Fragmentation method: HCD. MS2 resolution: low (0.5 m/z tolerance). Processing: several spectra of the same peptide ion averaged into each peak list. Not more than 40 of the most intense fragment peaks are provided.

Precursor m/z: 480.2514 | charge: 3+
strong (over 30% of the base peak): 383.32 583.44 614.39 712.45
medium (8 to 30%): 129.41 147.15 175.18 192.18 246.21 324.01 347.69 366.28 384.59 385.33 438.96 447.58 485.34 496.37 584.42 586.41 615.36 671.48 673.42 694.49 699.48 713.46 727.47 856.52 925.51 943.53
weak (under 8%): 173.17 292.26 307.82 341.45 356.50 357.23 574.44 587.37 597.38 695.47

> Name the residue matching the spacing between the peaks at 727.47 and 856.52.
It works out to 129.05, which fits glutamate (E) (residue mass 129.04).

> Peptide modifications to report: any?
Nope.

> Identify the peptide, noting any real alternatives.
{"AREQEIESLHAR": 0.99}

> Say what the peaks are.
175.18 = y1, 246.21 = y2, 383.32 = y3, 192.18 = y3 2+, 496.37 = y4, 583.44 = y5, 292.26 = y5 2+, 712.45 = y6, 357.23 = b3, 485.34 = b4, 614.39 = b5, 307.82 = b5 2+, 727.47 = b6, 856.52 = b7, 943.53 = b8, 366.28 = y3-NH3, 694.49 = y6-H2O, 925.51 = b8-H2O, 586.41 = a5, 584.42 = y5 13C, 615.36 = b5 13C, 713.46 = y6 13C

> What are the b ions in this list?
b3, b4, b5, b6, b7 and b8.